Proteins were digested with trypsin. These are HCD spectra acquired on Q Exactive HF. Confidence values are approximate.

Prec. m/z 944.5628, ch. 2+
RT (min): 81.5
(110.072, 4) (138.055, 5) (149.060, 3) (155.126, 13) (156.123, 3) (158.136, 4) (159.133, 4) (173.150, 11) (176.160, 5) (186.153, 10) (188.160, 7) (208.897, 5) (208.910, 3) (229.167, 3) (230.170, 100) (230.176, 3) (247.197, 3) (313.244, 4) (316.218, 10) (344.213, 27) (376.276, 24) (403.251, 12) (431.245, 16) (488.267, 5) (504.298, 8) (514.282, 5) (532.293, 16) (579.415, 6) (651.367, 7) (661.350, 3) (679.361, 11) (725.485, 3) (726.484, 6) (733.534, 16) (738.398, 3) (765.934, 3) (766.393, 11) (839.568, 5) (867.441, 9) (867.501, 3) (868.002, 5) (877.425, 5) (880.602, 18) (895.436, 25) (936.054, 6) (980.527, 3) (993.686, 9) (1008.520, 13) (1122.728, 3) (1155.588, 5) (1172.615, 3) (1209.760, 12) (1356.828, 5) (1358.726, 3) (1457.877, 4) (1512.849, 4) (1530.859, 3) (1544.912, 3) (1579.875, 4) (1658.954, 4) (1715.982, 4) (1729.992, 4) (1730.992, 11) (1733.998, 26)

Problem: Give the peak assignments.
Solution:
- y1+, 376.276
- y2+, 733.534
- y3+, 880.602
- y4+, 993.686
- y5+, 1122.728
- y6+, 1209.760
- y7+, 1356.828
- y8+, 1457.877
- y9+, 1544.912
- b1+, 344.213
- b2+, 431.245
- b3+, 532.293
- b4+, 679.361
- b5+, 766.393
- b6+, 895.436
- b7+, 1008.520
- b8+, 1155.588
- b9+, 1512.849
- b3-H2O+, 514.282
- b4-H2O+, 661.350
- b6-H2O+, 877.425
- a1+, 316.218
- a2+, 403.251
- a3+, 504.298
- a4+, 651.367
- a5+, 738.398
- a6+, 867.441
- a7+, 980.527
- p-NH3++, 936.054
- cleaved tag, 230.170

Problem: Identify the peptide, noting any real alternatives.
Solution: (tmt)-NSTFSEIFK(tmt)K(tmt)
How sure: very high
Lower-ranked matches: none

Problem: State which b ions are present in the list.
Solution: b1, b2, b3, b4, b5, b6, b7, b8 and b9.

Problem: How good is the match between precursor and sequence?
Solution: Calculated m/z: 944.5610; error: +1.9 ppm.

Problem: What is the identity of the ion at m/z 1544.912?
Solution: Ion y9+ is the peak at m/z 1544.912: the last 9 residues (STFSEIFKK), charge 1+.